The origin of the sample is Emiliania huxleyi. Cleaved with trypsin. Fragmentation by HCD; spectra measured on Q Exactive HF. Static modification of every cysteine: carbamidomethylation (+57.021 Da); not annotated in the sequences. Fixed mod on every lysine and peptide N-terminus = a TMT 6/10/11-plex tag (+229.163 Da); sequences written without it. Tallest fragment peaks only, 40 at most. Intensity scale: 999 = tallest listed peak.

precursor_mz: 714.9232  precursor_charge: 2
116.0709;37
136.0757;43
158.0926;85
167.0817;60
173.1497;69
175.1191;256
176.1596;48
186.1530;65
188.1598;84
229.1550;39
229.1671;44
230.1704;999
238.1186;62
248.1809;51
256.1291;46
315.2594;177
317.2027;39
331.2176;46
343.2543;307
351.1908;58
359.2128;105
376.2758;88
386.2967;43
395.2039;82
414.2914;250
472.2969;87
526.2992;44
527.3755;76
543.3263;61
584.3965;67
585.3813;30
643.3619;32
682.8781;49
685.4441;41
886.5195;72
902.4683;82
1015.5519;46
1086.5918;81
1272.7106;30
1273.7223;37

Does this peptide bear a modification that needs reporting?
None to report.

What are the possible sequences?
LALGTSNPSALR
Confidence: 99%
Also possible: nothing close

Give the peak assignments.
ion	m/z
y1	175.1191
y5	543.3263
y9	902.4683
y10	1015.5519
y11	1086.5918
b1	343.2543
b2	414.2914
b3	527.3755
b4	584.3965
b5	685.4441
b7	886.5195
y1-NH3	158.0926
y5-NH3	526.2992
a1	315.2594
a2	386.2967
internal PSA-H2O	238.1186
internal PSA	256.1291
whole tag	230.1704

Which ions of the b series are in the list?
b1, b2, b3, b4, b5 and b7.